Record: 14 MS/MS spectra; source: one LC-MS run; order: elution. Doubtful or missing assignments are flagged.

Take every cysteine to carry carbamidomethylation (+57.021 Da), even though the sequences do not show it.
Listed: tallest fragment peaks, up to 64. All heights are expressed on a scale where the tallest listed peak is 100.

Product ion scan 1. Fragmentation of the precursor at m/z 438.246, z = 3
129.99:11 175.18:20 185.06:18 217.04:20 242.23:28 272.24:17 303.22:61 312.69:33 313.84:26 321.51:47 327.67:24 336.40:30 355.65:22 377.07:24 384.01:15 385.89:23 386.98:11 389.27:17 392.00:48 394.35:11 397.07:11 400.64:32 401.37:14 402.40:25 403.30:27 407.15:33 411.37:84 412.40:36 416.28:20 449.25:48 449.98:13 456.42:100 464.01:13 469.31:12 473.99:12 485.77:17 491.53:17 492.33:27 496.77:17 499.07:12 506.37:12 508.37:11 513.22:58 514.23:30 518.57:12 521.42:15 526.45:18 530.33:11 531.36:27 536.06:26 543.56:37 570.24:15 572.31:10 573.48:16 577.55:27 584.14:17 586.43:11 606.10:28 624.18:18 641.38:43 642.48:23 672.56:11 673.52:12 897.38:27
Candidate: KLTISEQN[-17.0265]IQR
Reliability: toss-up
Alternative assignments: KLTISEQ[-17.0265]NIQR - long shot
The site of the modification is ambiguous.
What each peak is under the best match: {"y1": 175.18, "b2": 242.23, "b5(2+)": 272.24, "y2": 303.22, "y5(2+)": 321.51, "y6(2+)": 385.89, "b7-18(2+)": 392.00, "b7(2+)": 400.64, "y3": 416.28, "b8(2+)": 449.25, "b4": 456.42, "y8(2+)": 485.77, "y4": 513.22, "b5": 543.56, "b10(2+)": 570.24, "y5": 641.38, "y5 isotope": 642.48, "b6": 672.56, "b8": 897.38}

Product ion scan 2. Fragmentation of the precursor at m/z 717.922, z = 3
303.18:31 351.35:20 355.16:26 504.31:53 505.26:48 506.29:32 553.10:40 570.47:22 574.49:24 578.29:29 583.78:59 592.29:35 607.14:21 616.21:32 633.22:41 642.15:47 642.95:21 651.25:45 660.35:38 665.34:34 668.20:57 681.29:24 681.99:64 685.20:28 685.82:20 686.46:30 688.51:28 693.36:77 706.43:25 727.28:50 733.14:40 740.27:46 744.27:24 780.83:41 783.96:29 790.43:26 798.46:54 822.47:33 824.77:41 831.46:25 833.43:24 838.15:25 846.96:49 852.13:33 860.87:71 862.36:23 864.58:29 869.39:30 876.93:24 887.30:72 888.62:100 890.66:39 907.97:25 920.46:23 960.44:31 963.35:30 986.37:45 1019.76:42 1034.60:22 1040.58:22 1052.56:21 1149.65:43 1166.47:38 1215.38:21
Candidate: CCYDGACVNN[+0.9840]DETCEQR
Reliability: likely
Alternative assignments: CCYDGACVN[+0.9840]NDETCEQR - long shot
The site of the modification is ambiguous.
What each peak is under the best match: {"y2": 303.18, "y9(2+)": 583.78, "y4": 592.29, "y10(2+)": 633.22, "y5": 693.36, "b6": 727.28, "b13(2+)": 780.83, "y6": 822.47, "b14(2+)": 860.87, "b7": 887.30, "y7-17": 920.46, "b8": 986.37, "y8": 1052.56, "y9": 1166.47, "b10": 1215.38}

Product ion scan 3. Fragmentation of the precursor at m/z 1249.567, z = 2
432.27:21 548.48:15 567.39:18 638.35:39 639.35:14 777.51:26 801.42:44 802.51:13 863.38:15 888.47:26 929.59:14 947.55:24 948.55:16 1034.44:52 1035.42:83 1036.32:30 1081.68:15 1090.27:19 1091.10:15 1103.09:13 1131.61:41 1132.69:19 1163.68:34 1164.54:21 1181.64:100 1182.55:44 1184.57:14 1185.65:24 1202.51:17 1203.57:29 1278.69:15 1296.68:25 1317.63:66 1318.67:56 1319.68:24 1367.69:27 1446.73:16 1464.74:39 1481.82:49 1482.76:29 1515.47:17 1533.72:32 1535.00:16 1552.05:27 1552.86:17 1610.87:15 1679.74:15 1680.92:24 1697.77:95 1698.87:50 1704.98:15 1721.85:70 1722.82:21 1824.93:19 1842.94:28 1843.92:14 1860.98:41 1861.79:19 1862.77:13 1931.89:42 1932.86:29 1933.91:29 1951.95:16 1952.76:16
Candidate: MGIQHAYSENADFSGLTEDN[+0.9840]GLK
Reliability: very likely
What each peak is: {"y4": 432.27, "b5": 567.39, "b6": 638.35, "b6 isotope": 639.35, "y7": 777.51, "b7": 801.42, "b7 isotope": 802.51, "b8": 888.47, "y9-18": 929.59, "y9": 947.55, "y9 isotope": 948.55, "y10": 1034.44, "y19(2+)": 1035.42, "b10": 1131.61, "b10 isotope": 1132.69, "y11": 1181.64, "y11 isotope": 1182.55, "b11-18": 1184.57, "b11-17": 1185.65, "b11": 1202.51, "y12-18": 1278.69, "y12": 1296.68, "b12": 1317.63, "b12 isotope": 1318.67, "y13": 1367.69, "b13-18": 1446.73, "b13": 1464.74, "y14": 1481.82, "y14 isotope": 1482.76, "b14-18": 1533.72, "y15": 1610.87, "y16-18": 1679.74, "y16": 1697.77, "y16 isotope": 1698.87, "b16": 1721.85, "b16 isotope": 1722.82, "y17-18": 1842.94, "y17-18 isotope": 1843.92, "y17": 1860.98, "y17 isotope": 1861.79, "y18": 1931.89, "y18 isotope": 1932.86, "b18": 1951.95, "b18 isotope": 1952.76}

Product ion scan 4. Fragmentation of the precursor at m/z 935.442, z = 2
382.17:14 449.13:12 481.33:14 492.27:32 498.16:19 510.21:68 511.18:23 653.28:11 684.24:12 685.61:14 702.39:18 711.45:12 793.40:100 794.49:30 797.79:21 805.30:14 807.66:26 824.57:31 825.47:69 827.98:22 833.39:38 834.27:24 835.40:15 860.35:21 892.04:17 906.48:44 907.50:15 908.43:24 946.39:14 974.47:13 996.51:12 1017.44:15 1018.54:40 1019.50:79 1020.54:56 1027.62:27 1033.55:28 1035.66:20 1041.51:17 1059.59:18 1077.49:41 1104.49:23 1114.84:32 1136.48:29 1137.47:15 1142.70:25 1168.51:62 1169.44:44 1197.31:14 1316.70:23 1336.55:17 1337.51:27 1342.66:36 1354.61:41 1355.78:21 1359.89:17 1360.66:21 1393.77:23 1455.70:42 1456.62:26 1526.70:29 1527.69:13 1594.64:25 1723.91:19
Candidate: unidentified

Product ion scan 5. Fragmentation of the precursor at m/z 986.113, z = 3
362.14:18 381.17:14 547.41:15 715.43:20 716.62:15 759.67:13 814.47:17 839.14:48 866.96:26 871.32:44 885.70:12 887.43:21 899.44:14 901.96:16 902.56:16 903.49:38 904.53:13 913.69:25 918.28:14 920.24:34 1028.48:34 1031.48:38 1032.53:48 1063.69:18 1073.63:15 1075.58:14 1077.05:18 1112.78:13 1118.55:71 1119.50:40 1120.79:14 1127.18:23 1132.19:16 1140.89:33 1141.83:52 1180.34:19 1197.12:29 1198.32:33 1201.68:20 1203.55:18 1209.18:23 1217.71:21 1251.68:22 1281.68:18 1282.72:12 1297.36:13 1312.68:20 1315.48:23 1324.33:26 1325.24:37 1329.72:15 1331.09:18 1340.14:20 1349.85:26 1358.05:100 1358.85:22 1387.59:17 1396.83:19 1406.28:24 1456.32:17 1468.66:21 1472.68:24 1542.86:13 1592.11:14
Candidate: ELSSFID[-18.0106]KGQELCADYSENTFTEYK
Reliability: toss-up
Alternative assignments: ELSSFIDKGQE[-18.0106]LCADYSENTFTEYK - long shot
The site of the modification is ambiguous.
What each peak is under the best match: {"y13(2+)": 814.47, "y14(2+)": 871.32, "b8 or y7": 902.56, "b16(2+)": 920.24, "y8": 1031.48, "y9": 1118.55, "y9 isotope": 1119.50, "y19(2+)": 1140.89, "y20(2+)": 1197.12, "b21(2+)": 1209.18, "y10": 1281.68, "y10 isotope": 1282.72, "b23(2+)": 1324.33, "b12": 1329.72, "y23(2+)": 1358.05, "b24-18(2+) or y11": 1396.83}

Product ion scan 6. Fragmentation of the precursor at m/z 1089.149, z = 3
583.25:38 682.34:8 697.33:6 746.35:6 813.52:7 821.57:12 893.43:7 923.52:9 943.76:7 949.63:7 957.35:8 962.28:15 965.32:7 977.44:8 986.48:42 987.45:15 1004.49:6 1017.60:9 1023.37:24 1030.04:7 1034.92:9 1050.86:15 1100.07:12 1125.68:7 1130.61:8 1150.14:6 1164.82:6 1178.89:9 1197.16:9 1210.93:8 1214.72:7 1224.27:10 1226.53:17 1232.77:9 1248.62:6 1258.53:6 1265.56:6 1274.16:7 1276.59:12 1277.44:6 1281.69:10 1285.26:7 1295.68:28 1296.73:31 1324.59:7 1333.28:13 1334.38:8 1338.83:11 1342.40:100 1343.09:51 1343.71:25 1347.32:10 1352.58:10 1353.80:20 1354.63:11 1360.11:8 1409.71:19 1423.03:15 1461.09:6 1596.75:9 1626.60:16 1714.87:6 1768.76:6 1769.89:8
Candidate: [+27.9949]-VQSTELCAGHLAGGTDSCQGDSGGPLVCFEK
Reliability: long shot
What each peak is: {"y4": 583.25, "y5": 682.34, "y13(2+)": 697.33, "b16(2+)": 813.52, "y8": 949.63, "y18(2+) or b9-17": 957.35, "b22(2+)": 1130.61, "b23-18(2+)": 1150.14, "y24(2+)": 1210.93, "y12-17": 1248.62, "y12": 1265.56, "y25-18(2+)": 1281.69, "b12": 1295.68, "a13": 1324.59, "b27-18(2+)": 1333.28, "b27(2+)": 1342.40, "y26(2+)": 1347.32, "b13": 1352.58, "b14": 1409.71}

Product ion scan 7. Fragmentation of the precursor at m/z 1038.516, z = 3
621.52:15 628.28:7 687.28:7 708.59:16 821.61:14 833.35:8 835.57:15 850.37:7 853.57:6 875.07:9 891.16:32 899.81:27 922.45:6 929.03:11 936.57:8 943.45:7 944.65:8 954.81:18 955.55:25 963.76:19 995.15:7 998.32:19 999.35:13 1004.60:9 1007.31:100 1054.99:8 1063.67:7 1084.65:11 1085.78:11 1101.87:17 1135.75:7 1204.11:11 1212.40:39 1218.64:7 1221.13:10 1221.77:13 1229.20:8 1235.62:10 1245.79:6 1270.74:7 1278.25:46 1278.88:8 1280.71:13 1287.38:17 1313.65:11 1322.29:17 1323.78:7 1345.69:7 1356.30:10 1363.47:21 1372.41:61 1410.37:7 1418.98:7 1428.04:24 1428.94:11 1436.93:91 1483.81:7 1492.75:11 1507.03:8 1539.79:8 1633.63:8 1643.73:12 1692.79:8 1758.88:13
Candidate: LQETSNW[+15.9949]LLSQQQADGSFQDLSPVIHR
Reliability: very likely
What each peak is: {"y5": 621.52, "y6": 708.59, "y7": 821.61, "y15(2+)": 835.57, "y16(2+) or b16-18(2+)": 899.81, "y8": 936.57, "y17-18(2+)": 954.81, "y17(2+)": 963.76, "y18-18(2+)": 998.32, "y18(2+)": 1007.31, "y19(2+)": 1063.67, "b9-17": 1084.65, "b9": 1101.87, "y21-18(2+)": 1212.40, "y21(2+)": 1221.13, "y22(2+)": 1278.25, "y11-18": 1280.71, "y24-18(2+)": 1363.47, "y24(2+)": 1372.41, "y25(2+)": 1436.93, "b14": 1643.73, "b15": 1758.88}

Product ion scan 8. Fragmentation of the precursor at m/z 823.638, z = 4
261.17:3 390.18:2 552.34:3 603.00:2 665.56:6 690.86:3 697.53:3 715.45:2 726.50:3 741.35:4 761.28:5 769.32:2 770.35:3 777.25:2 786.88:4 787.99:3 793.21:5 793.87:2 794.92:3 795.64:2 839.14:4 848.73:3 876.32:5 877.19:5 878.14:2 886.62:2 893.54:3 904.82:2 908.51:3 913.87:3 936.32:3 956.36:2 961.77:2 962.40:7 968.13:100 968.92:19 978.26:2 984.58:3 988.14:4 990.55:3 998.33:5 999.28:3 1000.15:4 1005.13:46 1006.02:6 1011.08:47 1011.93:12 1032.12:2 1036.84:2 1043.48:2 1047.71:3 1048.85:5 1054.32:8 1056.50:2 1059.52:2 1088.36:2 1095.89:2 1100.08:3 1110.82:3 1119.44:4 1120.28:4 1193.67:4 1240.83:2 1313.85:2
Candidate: FLEPFDIDDHQQVHCPYDQLQIYANGK via the M+1 peak
Reliability: very likely
What each peak is: {"b2": 261.17, "b3": 390.18, "y5": 552.34, "y25(3+)": 1011.08, "y18(2+)": 1100.08}

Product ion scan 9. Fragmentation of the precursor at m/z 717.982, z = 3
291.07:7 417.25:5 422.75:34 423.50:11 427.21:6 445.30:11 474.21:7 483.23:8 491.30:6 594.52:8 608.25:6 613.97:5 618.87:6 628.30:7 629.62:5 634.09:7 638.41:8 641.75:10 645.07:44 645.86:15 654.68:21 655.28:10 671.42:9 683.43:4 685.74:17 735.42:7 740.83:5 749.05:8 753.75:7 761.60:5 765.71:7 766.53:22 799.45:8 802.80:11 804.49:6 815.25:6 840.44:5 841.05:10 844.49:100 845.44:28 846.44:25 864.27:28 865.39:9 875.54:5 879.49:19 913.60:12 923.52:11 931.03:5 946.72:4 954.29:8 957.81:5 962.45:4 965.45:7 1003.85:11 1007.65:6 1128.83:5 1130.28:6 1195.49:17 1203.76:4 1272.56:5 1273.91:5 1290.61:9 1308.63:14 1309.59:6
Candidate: ECDTDGWTN[+0.9840]DIPICEVVK
Reliability: very likely
What each peak is: {"y7(2+)": 422.75, "y4": 474.21, "y10(2+)": 594.52, "y11(2+)": 645.07, "b11(2+)": 654.68, "y13(2+)": 766.53, "y7": 844.49, "y7 isotope": 845.44, "b7": 864.27, "b7 isotope": 865.39, "b16(2+)": 954.29, "b8": 965.45, "b10": 1195.49, "b11-18": 1290.61, "b11": 1308.63, "b11 isotope": 1309.59}

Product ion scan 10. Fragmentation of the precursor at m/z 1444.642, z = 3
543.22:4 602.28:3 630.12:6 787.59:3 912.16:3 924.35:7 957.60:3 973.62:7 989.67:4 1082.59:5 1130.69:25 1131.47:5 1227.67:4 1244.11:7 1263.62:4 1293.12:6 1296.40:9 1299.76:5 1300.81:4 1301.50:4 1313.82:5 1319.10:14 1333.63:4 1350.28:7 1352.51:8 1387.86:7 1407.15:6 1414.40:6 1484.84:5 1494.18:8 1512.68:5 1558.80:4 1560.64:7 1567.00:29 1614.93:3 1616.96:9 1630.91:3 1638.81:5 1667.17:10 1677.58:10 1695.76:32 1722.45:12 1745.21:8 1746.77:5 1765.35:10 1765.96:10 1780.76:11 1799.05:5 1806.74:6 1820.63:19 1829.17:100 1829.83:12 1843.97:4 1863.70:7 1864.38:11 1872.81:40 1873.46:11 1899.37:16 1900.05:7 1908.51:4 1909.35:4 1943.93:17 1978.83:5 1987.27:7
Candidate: unassigned

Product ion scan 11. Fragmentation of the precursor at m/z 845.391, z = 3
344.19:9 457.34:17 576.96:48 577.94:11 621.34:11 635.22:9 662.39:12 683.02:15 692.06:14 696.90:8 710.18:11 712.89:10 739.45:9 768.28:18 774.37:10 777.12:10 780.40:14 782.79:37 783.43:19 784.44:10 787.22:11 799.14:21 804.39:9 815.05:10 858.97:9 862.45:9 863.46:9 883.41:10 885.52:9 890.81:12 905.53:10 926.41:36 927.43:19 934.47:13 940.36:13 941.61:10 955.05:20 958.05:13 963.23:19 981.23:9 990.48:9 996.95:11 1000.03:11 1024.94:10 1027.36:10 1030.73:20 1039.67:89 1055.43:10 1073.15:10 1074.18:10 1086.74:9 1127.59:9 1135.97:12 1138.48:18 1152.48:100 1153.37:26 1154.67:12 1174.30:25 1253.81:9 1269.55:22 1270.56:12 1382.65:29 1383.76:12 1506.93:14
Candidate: TLEIPGNSDPNMIPDGDFN[-17.0265]SYVR
Reliability: likely
What each peak is: {"b3": 344.19, "b4": 457.34, "y10(2+)": 576.96, "y5": 621.34, "b12(2+)": 635.22, "b13-18(2+)": 683.02, "b13(2+)": 692.06, "y6": 768.28, "y14(2+)": 804.39, "y7": 883.41, "y16(2+)": 905.53, "y8": 940.36, "b19-18(2+)": 996.95, "y19(2+)": 1039.67, "y9": 1055.43, "b11": 1138.48, "y10": 1152.48, "y10 isotope": 1153.37, "b12": 1269.55, "b12 isotope": 1270.56, "b13": 1382.65, "b13 isotope": 1383.76}

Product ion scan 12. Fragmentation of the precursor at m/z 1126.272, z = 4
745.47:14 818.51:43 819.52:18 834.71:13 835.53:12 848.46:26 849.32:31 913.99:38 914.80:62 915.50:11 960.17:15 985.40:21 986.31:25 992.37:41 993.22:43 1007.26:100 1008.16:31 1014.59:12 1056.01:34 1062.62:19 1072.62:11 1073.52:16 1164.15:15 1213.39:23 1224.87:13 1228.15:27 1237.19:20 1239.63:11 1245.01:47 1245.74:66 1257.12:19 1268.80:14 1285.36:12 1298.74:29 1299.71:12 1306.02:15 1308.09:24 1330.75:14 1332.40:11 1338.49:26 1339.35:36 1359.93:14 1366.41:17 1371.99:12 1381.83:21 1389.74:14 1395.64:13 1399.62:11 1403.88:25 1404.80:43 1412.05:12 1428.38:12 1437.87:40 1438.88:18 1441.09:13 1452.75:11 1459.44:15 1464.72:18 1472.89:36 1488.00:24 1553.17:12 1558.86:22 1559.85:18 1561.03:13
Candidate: RDTANLFPQTSLTLHMWPDTEGTFNVECLTTDHYTGGM[+15.9949]K via the M+1 peak
Reliability: very likely
What each peak is: {"b7": 818.51, "b7 isotope": 819.52, "b15(2+)": 848.46, "b16(2+)": 913.99, "b8": 915.50, "b17(2+)": 1007.26, "b18(2+)": 1056.01, "b21(2+)": 1228.15, "y11": 1239.63, "y22(2+)": 1245.01, "y12": 1399.62, "y24(2+)": 1403.88, "b25(2+)": 1437.87, "b14": 1558.86, "b14 isotope": 1559.85}

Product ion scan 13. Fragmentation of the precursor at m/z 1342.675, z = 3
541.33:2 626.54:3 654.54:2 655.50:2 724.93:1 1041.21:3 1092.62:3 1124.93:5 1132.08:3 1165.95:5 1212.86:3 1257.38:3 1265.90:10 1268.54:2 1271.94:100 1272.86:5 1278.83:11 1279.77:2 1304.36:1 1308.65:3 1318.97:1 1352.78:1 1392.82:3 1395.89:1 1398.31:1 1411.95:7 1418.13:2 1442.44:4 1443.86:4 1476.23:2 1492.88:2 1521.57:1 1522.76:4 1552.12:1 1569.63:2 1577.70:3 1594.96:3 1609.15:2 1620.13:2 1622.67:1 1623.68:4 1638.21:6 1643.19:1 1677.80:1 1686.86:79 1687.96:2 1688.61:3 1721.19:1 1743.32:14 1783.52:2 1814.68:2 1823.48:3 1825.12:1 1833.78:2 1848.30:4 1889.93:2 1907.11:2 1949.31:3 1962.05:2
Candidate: VIPACLPSPN[+0.9840]YVVADRTECFITGWGETQGTFGAGLLK
Reliability: long shot
Alternative assignments: VIPACLPSPNYVVADRTECFITGWGETQ[+0.9840]GTFGAGLLK - long shot
The site of the modification is ambiguous.
What each peak is under the best match: {"a6": 626.54, "b6": 654.54, "y13": 1278.83, "y13 isotope": 1279.77, "b13": 1411.95, "y29(2+)": 1594.96, "y31(2+)": 1686.86, "y32(2+)": 1743.32, "y33-18(2+)": 1814.68, "y33(2+)": 1823.48}

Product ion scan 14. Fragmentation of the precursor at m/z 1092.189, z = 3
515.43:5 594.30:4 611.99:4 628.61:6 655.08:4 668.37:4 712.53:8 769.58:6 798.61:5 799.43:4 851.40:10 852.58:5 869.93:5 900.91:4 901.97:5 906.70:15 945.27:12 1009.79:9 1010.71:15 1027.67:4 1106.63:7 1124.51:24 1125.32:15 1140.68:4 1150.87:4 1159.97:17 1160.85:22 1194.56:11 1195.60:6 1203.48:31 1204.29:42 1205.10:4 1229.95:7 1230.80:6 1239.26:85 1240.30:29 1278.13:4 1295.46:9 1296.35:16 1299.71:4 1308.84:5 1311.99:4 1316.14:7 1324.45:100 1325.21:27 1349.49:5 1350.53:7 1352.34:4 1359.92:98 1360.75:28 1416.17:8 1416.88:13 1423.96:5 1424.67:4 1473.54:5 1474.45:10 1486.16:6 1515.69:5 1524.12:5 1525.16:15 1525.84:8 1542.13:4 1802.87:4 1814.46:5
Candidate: LNTDIAGLASAIDMSTNYN[+0.9840]SDSLHFSNVFR
Reliability: likely
Alternative assignments: LNTDIAGLASAIDMSTN[+0.9840]YNSDSLHFSNVFR - long shot
The site of the modification is ambiguous.
What each peak is under the best match: {"y6": 769.58, "b8": 798.61, "y7 or y25(3+)": 906.70, "y16(2+)": 945.27, "y9": 1106.63, "y19(2+)": 1124.51, "b12": 1140.68, "y20(2+)": 1159.97, "y21-18(2+)": 1194.56, "y21(2+)": 1203.48, "y22(2+)": 1239.26, "y23(2+)": 1295.46, "y24(2+)": 1324.45, "y25(2+)": 1359.92, "y26(2+)": 1416.17, "y28(2+)": 1524.12}

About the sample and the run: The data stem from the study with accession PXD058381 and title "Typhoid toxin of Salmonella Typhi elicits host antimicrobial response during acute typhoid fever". Biological source: Homo sapiens. The sample: material: blood plasma, immunodepleted of 14 abundant proteins. Protease for the digest: trypsin. Recorded with CID fragmentation (instrument: LTQ Orbitrap Elite). Low-resolution MS/MS; allow 0.5 m/z on fragment masses.